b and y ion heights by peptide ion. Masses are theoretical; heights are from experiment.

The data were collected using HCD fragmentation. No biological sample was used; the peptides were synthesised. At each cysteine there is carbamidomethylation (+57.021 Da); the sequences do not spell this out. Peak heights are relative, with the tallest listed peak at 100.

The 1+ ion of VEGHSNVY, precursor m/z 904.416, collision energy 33
mz 423.199; rel_int 88; ann b4
mz 482.225; rel_int 18; ann y4
mz 510.231; rel_int 66; ann b5
mz 619.283; rel_int 23; ann y5
mz 624.274; rel_int 100; ann b6
mz 676.305; rel_int 20; ann y6
mz 723.342; rel_int 91; ann b7

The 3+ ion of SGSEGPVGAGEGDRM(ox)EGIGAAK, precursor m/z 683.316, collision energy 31
mz 145.061; rel_int 21; ann b2
mz 147.113; rel_int 12; ann y1
mz 218.150; rel_int 14; ann y2
mz 232.093; rel_int 22; ann b3
mz 289.187; rel_int 4; ann y3
mz 346.208; rel_int 14; ann y4
mz 361.135; rel_int 5; ann b4
mz 418.157; rel_int 4; ann b5
mz 459.293; rel_int 2; ann y5
mz 474.750; rel_int 4; ann y9^2
mz 516.314; rel_int 7; ann y6
mz 560.774; rel_int 5; ann y11^2
mz 614.278; rel_int 3; ann b7
mz 625.296; rel_int 3; ann y12^2
mz 653.806; rel_int 24; ann y13^2
mz 689.325; rel_int 17; ann y14^2
mz 717.836; rel_int 100; ann y15^2
mz 767.370; rel_int 19; ann y16^2
mz 792.392; rel_int 1; ann y8
mz 815.896; rel_int 71; ann y17^2
mz 844.407; rel_int 88; ann y18^2
mz 908.928; rel_int 14; ann y19^2
mz 948.493; rel_int 3; ann y9
mz 952.444; rel_int 6; ann y20^2
mz 1120.542; rel_int 2; ann y11
mz 1306.606; rel_int 3; ann y13
mz 1434.664; rel_int 2; ann y15

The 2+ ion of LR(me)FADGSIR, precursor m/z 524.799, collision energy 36
mz 175.119; rel_int 54; ann y1
mz 284.208; rel_int 6; ann b2
mz 288.203; rel_int 4; ann y2
mz 375.235; rel_int 3; ann y3
mz 381.201; rel_int 3; ann b7^2
mz 432.257; rel_int 100; ann y4
mz 468.257; rel_int 5; ann y8^2
mz 502.314; rel_int 4; ann b4
mz 547.283; rel_int 15; ann y5
mz 617.341; rel_int 72; ann b5
mz 618.321; rel_int 28; ann y6
mz 674.362; rel_int 12; ann b6
mz 761.394; rel_int 42; ann b7
mz 765.389; rel_int 73; ann y7
mz 874.478; rel_int 11; ann b8

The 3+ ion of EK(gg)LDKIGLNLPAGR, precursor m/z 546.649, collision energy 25
mz 200.619; rel_int 14; ann y4^2
mz 257.161; rel_int 4; ann y5^2
mz 303.178; rel_int 4; ann y3
mz 314.182; rel_int 2; ann y6^2
mz 370.724; rel_int 2; ann y7^2
mz 372.188; rel_int 8; ann b2
mz 399.235; rel_int 3; ann y8^2
mz 400.230; rel_int 100; ann y4
mz 455.777; rel_int 4; ann y9^2
mz 485.272; rel_int 3; ann b3
mz 506.295; rel_int 3; ann b8^2
mz 513.314; rel_int 19; ann y5
mz 519.825; rel_int 7; ann y10^2
mz 563.317; rel_int 7; ann b9^2
mz 577.338; rel_int 18; ann y11^2
mz 619.859; rel_int 8; ann b10^2
mz 627.357; rel_int 27; ann y6
mz 633.880; rel_int 58; ann y12^2
mz 728.394; rel_int 2; ann b5
mz 740.441; rel_int 4; ann y7
mz 797.463; rel_int 16; ann y8
mz 841.478; rel_int 3; ann b6
mz 910.547; rel_int 3; ann y9